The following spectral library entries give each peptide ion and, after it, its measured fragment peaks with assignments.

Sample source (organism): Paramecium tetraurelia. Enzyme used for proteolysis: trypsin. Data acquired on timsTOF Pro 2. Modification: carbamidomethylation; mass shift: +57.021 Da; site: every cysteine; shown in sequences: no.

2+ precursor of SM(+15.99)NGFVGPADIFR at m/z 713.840
108.773  27;
143.117  39;
154.050  53;
171.076  34 (b2-CH4SO+);
175.119  33 (y1+);
209.864  30;
235.076  48 (b2+);
257.160  166;
343.397  37;
355.753  29;
449.022  34;
466.065  38;
531.296  42;
561.008  36;
632.334  54;
718.391  74 (y6+);
775.408  1000 (y7+);
779.402  69;
834.870  48;
874.475  464 (y8+);
1021.536  148 (y9+);
1056.027  50;
1079.576  66;
1141.551  239;
1175.580  64 (y11-NH3+);
1192.595  189 (y11+)
Reliability: secure